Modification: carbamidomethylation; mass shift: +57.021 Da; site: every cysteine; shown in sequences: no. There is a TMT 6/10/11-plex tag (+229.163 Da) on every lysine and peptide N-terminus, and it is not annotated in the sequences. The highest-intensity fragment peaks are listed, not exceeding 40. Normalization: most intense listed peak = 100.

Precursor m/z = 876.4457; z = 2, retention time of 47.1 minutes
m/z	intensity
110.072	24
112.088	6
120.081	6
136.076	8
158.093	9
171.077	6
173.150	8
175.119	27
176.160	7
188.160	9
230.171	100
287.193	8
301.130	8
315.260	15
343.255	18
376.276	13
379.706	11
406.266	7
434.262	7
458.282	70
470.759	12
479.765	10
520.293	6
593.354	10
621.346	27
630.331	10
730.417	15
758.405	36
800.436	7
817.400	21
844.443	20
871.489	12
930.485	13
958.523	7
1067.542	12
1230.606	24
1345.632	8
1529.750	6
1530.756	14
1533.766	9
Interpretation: LDYHISVQNM[+15.9949]MR (confidence 55%); else LDYHISVQNMM[+15.9949]R (confidence 45%)
Localization is not certain.
From protein: ATP synthase peripheral stalk subunit b, mitochondrial (Atp5pb, Q9CQQ7)
Residues: 197-208
Species: Mus musculus
Peak labels, assuming the first:
110.072	24	Imm-H
112.088	6	Imm-R-NH3
120.081	6	unassigned
136.076	8	Imm-Y
158.093	9	y1-NH3
171.077	6	unassigned
173.150	8	unassigned
175.119	27	y1
176.160	7	unassigned
188.160	9	unassigned
230.171	100	whole tag
287.193	8	unassigned
301.130	8	int YH
315.260	15	a1
343.255	18	b1
376.276	13	unassigned
379.706	11	unassigned
406.266	7	unassigned
434.262	7	unassigned
458.282	70	b2
470.759	12	b6-H2O^2+
479.765	10	b6^2+
520.293	6	b7-H2O^2+
593.354	10	a3
621.346	27	b3
630.331	10	unassigned
730.417	15	unassigned
758.405	36	b4
800.436	7	unassigned
817.400	21	y7-CH4SO
844.443	20	precursor-CH4SO^2+
871.489	12	b5
930.485	13	y8-CH4SO
958.523	7	b6
1067.542	12	y9-CH4SO
1230.606	24	y10-CH4SO
1345.632	8	y11-CH4SO
1529.750	6	unassigned
1530.756	14	unassigned
1533.766	9	unassigned

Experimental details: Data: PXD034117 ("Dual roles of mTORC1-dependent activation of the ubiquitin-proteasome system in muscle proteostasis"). Source organism: Mus musculus. The sample: material: skeletal muscle. Protein digestion was performed with trypsin. Instrument for these spectra: Q Exactive HF.